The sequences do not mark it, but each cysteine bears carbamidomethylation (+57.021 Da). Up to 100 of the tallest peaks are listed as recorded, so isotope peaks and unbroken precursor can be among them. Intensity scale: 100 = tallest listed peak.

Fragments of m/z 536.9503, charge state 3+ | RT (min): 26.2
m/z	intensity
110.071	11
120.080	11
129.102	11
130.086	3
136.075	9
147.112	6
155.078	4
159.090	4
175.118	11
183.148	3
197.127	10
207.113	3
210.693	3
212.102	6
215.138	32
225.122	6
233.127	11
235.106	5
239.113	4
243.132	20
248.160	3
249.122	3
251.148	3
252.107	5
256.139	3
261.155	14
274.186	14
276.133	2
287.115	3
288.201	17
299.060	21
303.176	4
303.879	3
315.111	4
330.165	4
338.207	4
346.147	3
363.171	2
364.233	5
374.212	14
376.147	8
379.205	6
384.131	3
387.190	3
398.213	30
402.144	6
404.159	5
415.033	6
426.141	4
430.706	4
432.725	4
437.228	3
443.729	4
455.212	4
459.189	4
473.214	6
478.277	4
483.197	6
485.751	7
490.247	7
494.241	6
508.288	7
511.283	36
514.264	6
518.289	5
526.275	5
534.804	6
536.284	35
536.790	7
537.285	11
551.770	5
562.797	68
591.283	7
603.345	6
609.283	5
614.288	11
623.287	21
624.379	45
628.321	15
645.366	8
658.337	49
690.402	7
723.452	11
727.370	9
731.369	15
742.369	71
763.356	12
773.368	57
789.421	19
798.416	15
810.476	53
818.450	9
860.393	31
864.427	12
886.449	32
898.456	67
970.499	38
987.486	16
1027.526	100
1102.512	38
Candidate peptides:
1) ELLEPGCSVLLHNK (99%)
Mods: only the fixed ones
Monoisotopic mass: 1607.8341 Da
Precursor error: -3.1 ppm
Intensity explained: 36%
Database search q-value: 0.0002
Protein: 26S proteasome regulatory subunit 4 homolog (PPAR00522_LOCUS17456, A0A7S0VBW3)
Position in protein: 145-158
Precursor neutral mass: 1607.829 Da
Annotation:
| m/z | ion |
|---|---|
| 110.071 | Imm-H |
| 129.102 | y1-H2O |
| 130.086 | y1-NH3 |
| 147.112 | y1 |
| 215.138 | a2 |
| 225.122 | b2-H2O |
| 243.132 | b2 |
| 261.155 | y2 |
| 315.111 | internal PGC |
| 338.207 | b3-H2O |
| 364.233 | internal LLH |
| 398.213 | y3 |
| 402.144 | internal PGCS |
| 404.159 | internal GCSV |
| 478.277 | internal LLHN |
| 485.751 | y8 2+ |
| 514.264 | y9 2+ |
| 562.797 | y10 2+ |
| 614.288 | internal PGCSVL |
| 624.379 | y5 |
| 723.452 | y6 |
| 810.476 | y7 |
| 970.499 | y8 |
| 1027.526 | y9 |

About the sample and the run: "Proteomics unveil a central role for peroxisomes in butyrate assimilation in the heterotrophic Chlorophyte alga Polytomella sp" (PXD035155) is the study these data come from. In terms of species, the sample is from Polytomella sp. SAG 198.80. Enzymatic digestion was performed using trypsin. MS used: Q Exactive HF.